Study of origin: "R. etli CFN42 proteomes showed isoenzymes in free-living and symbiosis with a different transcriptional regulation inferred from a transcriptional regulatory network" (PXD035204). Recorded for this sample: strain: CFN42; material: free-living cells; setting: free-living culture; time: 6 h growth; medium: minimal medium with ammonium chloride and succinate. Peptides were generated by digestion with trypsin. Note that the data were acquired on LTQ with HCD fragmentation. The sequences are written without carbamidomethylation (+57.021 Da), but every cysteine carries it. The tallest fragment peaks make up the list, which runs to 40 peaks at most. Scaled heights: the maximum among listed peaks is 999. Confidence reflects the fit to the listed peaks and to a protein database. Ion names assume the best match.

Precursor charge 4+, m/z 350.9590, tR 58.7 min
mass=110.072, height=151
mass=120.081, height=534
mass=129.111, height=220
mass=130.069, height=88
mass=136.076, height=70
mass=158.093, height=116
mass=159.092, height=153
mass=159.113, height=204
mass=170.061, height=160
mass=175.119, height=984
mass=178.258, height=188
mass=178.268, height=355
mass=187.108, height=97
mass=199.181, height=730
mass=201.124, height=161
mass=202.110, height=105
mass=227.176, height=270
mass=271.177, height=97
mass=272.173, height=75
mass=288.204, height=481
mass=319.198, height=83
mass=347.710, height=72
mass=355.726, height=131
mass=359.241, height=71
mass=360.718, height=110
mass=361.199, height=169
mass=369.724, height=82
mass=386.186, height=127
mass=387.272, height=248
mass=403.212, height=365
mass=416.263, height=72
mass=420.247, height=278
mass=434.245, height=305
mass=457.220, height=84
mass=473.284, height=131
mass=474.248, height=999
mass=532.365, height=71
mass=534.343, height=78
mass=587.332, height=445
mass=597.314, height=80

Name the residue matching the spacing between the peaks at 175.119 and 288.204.
The observed gap, 113.085, agrees with the residue mass of leucine or isoleucine (L/I), 113.084.

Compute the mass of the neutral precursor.
The m/z less the proton mass (1.00728), all multiplied by 4, is 1399.807 Da.

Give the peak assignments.
175.12 [y1]; 288.20 [y2]; 387.27 [y3]; 534.34 [y4]; 319.20 [b6 2+]; 369.72 [b7 2+]; 434.25 [b8 2+]; 158.09 [y1-NH3]; 271.18 [y2-NH3]; 360.72 [b7-H2O 2+]; 120.08 [imm(F)]

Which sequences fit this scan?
{"RRPVAGTEFVIR": "99%"}

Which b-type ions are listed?
b6, b7 and b8.

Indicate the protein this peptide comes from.
Glutamate synthase small subunit protein (gltD, Q2K4B5), residues 382 to 393.

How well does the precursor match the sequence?
The error is +1.5 ppm relative to the theoretical m/z of 350.9585.

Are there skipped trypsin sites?
Missed sites: 1, after R1.